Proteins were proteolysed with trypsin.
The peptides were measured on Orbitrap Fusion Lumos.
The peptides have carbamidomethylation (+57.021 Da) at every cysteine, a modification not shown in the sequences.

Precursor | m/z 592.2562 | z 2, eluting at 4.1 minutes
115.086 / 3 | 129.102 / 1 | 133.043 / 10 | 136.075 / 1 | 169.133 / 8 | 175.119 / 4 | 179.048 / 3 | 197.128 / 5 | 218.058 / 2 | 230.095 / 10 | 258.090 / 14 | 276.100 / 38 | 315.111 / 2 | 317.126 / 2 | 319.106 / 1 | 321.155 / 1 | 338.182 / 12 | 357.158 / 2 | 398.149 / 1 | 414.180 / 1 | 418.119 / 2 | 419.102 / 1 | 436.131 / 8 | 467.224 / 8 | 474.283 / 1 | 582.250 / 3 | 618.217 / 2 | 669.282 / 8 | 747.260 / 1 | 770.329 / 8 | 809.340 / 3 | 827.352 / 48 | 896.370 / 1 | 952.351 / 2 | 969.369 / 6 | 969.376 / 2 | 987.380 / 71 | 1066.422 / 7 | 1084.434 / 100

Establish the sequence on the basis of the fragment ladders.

A neutral mass of 1182.498 Da follows from the precursor at m/z 592.2562 with charge 2+.

y series, read from the C-terminus, starting from water plus a proton (19.018):
y1 175.119: +156.101 = R
y2 338.182: +163.063 = Y
y3 467.224: +129.042 = E
y4 582.250: +115.026 = D
y5 669.282: +87.032 = S
y6 770.329: +101.047 = T
y7 827.352: +57.023 = G
y8 987.380: +160.028 = C(+57.02)
y9 1084.434: +97.054 = P
MH+ minus the last y ion: 99.07 = V

Start at 1.007 (a proton) and follow the b series from the N-terminus:
b2 197.128: +196.121 = a mass that would fit P + V
b3 357.158: +160.030 = C(+57.02)
b4 414.180: +57.022 = G

The peptide VPCGTSDEYR is the match, with a theoretical mass of 1182.498 Da.

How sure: very high
Peak identities: 133.04 immonium C(cam), 136.08 immonium Y, 169.13 a(2)+, 175.12 y(1)+, 197.13 b(2)+, 218.06 int CG, 230.10 int PC-CO, 258.09 int PC, 315.11 int PCG, 319.11 int CGT, 321.16 y(2)-NH3+, 338.18 y(2)+, 357.16 b(3)+, 414.18 b(4)+, 467.22 y(3)+, 582.25 y(4)+, 618.22 int PCGTSD, 669.28 y(5)+, 770.33 y(6)+, 809.34 y(7)-H2O+, 827.35 y(7)+, 969.38 y(8)-H2O+, 987.38 y(8)+, 1066.42 y(9)-H2O+, 1084.43 y(9)+